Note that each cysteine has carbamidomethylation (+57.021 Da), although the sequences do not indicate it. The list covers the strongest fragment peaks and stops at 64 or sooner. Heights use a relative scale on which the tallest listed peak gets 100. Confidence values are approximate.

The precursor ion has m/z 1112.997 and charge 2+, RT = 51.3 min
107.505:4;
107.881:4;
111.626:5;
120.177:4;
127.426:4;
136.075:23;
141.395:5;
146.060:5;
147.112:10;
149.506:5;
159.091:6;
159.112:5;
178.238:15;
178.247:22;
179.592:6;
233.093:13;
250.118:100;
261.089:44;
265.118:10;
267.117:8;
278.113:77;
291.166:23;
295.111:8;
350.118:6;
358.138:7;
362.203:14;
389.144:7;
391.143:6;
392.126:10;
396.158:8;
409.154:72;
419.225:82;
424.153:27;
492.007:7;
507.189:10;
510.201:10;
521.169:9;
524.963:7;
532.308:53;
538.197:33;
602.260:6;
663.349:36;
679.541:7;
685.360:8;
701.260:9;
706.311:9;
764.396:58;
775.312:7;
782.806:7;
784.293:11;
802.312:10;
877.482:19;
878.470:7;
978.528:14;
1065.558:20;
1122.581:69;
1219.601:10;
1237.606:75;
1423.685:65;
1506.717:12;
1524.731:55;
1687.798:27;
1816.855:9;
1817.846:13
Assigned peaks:
  147.112 y1
  291.166 y3
  362.203 y4
  419.225 y5
  532.308 y6
  663.349 y7
  764.396 y8
  877.482 y9
  978.528 y10
  1065.558 y11
  1122.581 y12
  1237.606 y13
  1423.685 y14
  1524.731 y15
  1687.798 y16
  1816.855 y17
  278.113 b2
  409.154 b3
  538.197 b4
  701.260 b5
  802.312 b6
  1219.601 y13-H2O
  1506.717 y15-H2O
  261.089 b2-NH3
  391.143 b3-H2O
  392.126 b3-NH3
  521.169 b4-NH3
  784.293 b6-H2O
  250.118 a2
  510.201 a4
  233.093 TM internal
  265.118 YT internal
  267.117 YM-CO internal
  295.111 YM internal
  424.153 YME internal
  136.075 imm. Y
  159.091 imm. W
  1817.846 y17 isotope
Proposed peptide: NYMEYTWDGSTLTMLGAGSK (high, 99%)
Mods: none; Elemental formula: C97H145N23O33S2; Explained intensity: 86%; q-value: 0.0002; Precursor neutral mass: 2223.979 Da; Order taken from the database: N1-Y2, G18-S19

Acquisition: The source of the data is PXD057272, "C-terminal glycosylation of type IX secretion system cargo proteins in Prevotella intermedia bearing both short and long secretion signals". The sample derives from Prevotella intermedia ATCC 25611 = DSM 20706. Conditions of this sample: strain: ATCC 25611; medium: brain-heart infusion and tryptic soy broth with hemin, vitamin K and cysteine; time: 24 h growth. Protease for the digest: trypsin. Precursors were fragmented using HCD; instrument: Orbitrap Fusion Lumos.